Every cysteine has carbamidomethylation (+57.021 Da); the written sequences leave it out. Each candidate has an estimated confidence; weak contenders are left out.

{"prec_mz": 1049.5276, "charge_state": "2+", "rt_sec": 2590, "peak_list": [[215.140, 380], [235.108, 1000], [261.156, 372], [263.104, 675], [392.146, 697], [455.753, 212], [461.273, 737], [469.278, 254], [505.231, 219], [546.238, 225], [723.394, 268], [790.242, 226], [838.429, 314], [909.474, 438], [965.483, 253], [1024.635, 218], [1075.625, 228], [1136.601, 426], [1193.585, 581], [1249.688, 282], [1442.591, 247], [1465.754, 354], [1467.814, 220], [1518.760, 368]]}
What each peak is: y2 +NK 261.156 | y4 +SL 461.273 | y7 +DYV 838.429 | y8 +A 909.474 | y10 +NI 1136.601 | y11 +L 1249.688 | y13 +DT 1465.754 | b2 +DF 263.104 | b3 +E 392.146 | b4 +L 505.231 | a2 235.108 | TL internal 215.140
Possible sequences:
1. DFELQDTLNIADYVSLNK	99%
Mods: none | Calculated monoisotopic mass: 2097.0266 Da | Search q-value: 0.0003 | Observed mass: 2097.041 Da | Residues the ladder does not order: D1-F2, D6-T7, N9-I10, D12-V14, S15-L16, N17-K18

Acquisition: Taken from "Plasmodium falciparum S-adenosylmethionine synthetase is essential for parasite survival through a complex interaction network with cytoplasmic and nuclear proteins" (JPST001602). Recorded for this sample: organism: Plasmodium falciparum; strain: NF54; extract: streptavidin pull-down of biotinylated proteins; method: nanoLC-MS/MS Orbitrap Exploris 480 DDA positive mode. Proteins were cut into peptides with trypsin. Fragmentation was done with HCD.